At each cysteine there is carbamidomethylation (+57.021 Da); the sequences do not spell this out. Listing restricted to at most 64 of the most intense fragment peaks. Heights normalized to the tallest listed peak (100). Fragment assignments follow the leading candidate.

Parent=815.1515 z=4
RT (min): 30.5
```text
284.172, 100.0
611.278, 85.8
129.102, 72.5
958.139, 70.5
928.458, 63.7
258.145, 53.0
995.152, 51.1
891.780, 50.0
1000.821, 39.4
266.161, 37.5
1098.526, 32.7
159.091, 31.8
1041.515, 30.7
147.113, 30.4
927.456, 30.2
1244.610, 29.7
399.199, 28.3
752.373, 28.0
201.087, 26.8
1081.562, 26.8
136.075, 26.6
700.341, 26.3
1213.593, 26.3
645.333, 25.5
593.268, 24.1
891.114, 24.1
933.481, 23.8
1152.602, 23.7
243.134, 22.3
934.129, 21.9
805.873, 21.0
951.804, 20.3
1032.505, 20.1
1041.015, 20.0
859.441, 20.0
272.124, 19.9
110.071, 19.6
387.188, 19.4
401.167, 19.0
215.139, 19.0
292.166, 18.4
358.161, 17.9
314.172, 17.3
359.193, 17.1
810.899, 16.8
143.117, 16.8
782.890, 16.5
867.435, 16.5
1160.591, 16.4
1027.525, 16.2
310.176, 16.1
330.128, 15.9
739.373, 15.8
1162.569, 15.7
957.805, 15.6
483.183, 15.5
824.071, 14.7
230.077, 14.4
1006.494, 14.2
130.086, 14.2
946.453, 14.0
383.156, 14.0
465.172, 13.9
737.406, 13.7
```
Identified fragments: y1 +K (147.11); y2 +H (284.17); y3 +D (399.20); y5 +PD (611.28); y6 +K (739.37); y9 +TQL (1081.56); y10 +A (1152.60); y11^2 +H (645.33); y14^2 +KYH (859.44); y17^2 +SFE (1041.02); y18^2 +D (1098.53); y19^2 +K (1162.57); y21^3 +LY (867.44); y22^3 +A (891.11); y23^3 +E (934.13); y24^3 +A (957.81); y25^3 +E (1000.82); b3 +SGI (258.15); b4 +E (387.19); y1-H2O (129.10); y1-NH3 (130.09); y2-H2O (266.16); y5-H2O (593.27); y17-NH3^2 (1032.51); a4 (359.19); p-NH3^4 (810.90); int(EA) (201.09); int(IE-CO) (215.14); int(IE) (243.13); int(AEA) (272.12); int(YK) (292.17); int(IEA) (314.17); int(EAE) (330.13); int(EAEA) (401.17); int(PDDH) (465.17); H immonium (110.07); Y immonium (136.08); y17^2+i (1041.52)
Suggested sequence: SGIEAEALYKDSFEKYHHATQLKPDDHK [99%]
Chemical formula: C145H217N39O47
Share of listed intensity explained: 61%
Bond coverage: 17 of 27
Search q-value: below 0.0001
Protein match: SIR2 family protein (CTM53_04020, A0AAJ3RSN6)
Position in protein: 547-574
Neutral mass: 3256.577 Da
Residues the ladder does not order: S1-I3, L8-Y9, S12-E14, K15-H17, T20-L22, P24-D25

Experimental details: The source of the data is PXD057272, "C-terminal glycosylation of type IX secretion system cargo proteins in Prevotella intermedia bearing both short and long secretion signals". Species sampled: Prevotella intermedia ATCC 25611 = DSM 20706. The sample: strain: ATCC 25611; medium: brain-heart infusion and tryptic soy broth with hemin, vitamin K and cysteine; time: 24 h growth. The proteins had been digested by trypsin. The data come from Orbitrap Fusion Lumos.